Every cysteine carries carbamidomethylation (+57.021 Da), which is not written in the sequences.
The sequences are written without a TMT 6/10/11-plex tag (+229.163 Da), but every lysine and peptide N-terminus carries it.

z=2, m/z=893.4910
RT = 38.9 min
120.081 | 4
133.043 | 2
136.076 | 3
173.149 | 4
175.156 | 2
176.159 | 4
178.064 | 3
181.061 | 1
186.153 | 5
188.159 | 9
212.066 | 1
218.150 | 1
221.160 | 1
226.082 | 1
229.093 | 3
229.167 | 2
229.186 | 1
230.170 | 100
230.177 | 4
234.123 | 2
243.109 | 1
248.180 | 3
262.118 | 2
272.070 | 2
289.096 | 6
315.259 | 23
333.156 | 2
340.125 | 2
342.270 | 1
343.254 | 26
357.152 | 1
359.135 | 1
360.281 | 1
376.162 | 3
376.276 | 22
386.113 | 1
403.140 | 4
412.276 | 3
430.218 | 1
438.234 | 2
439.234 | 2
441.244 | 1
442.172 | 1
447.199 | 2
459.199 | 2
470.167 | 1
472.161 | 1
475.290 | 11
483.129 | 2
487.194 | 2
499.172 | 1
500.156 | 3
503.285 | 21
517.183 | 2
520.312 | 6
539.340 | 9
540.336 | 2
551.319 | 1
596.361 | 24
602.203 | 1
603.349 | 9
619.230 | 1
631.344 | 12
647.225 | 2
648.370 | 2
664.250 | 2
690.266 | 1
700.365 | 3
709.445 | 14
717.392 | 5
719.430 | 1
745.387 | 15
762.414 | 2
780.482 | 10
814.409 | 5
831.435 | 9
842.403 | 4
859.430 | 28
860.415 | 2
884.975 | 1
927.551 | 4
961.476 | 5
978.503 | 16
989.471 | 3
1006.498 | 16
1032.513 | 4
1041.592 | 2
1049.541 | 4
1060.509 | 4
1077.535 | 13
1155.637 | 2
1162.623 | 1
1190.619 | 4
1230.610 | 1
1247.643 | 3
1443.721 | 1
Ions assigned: 376.276 is y1; 539.340 is y2; 596.361 is y3; 709.445 is y4; 780.482 is y5; 927.551 is y6; 1041.592 is y7; 1155.637 is y8; 1443.721 is y10; 343.254 is b1; 503.285 is b2; 631.344 is b3; 745.387 is b4; 859.430 is b5; 1006.498 is b6; 1077.535 is b7; 1190.619 is b8; 1247.643 is b9; 842.403 is b5-NH3; 989.471 is b6-NH3; 1060.509 is b7-NH3; 1230.610 is b9-NH3; 315.259 is a1; 475.290 is a2; 603.349 is a3; 717.392 is a4; 831.435 is a5; 978.503 is a6; 1049.541 is a7; 1162.623 is a8; 884.975 is prec-NH3^2+; 229.093 is int. NN; 234.123 is int. NF-CO; 243.109 is int. QN; 262.118 is int. NF; 289.096 is int. CQ; 333.156 is int. NFA; 357.152 is int. QNN; 376.162 is int. NNF; 403.140 is int. CQN; 447.199 is int. NNFA; 517.183 is int. CQNN; 120.081 is immonium F; 133.043 is immonium C(cam); 136.076 is immonium Y; 230.170 is intact tag
Top candidate: LCQNNFALGYK
Conf.: 99%
PTMs: only the fixed ones | Molecular formula: C75[13C]8H130N18[15N]2O21S | Matched intensity: 80% | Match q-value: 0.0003 | Stretches of unproven order: none

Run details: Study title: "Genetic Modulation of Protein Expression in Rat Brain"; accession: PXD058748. The sample is from Rattus norvegicus. The sample: material: whole brain. Proteolytic enzyme: trypsin. Acquisition: HCD on Orbitrap Fusion.